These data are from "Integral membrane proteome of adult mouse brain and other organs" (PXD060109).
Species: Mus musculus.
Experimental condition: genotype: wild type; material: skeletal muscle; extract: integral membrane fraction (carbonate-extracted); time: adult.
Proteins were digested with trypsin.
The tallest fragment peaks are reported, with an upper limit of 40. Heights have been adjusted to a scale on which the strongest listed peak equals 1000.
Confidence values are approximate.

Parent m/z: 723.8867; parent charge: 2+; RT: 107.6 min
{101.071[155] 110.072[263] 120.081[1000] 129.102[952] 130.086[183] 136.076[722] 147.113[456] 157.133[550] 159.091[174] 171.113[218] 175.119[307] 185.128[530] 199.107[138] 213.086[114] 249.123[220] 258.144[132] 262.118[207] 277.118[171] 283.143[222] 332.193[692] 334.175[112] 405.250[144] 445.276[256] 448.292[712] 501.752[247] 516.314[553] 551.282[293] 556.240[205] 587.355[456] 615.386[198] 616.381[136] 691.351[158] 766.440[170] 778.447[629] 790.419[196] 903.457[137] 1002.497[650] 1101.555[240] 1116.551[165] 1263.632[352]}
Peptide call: KLYC(+47.98)IYVAIGQK 0.90
Modified residues: trioxidation on C4
Chemical formula: C66H107N15O19S
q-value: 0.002
From protein: ATP synthase F(1) complex subunit alpha, mitochondrial (Atp5f1a, Q03265)
Location: 241-252
Protein's organism: Mus musculus
Measured neutral mass: 1445.759 Da
Peaks accounted for: imm Q at 101.071 | y1-H2O at 129.102 | y1-NH3 at 130.086 | imm Y at 136.076 | y1 at 147.113 | y2-NH3 at 258.144 | y3 at 332.193 | internal YVA at 334.175 | b3 at 405.250 | y4 at 445.276 | b8(2+) at 501.752 | y5 at 516.314 | b4 at 556.240 | y6 at 615.386 | y7 at 778.447 | b8 at 1002.497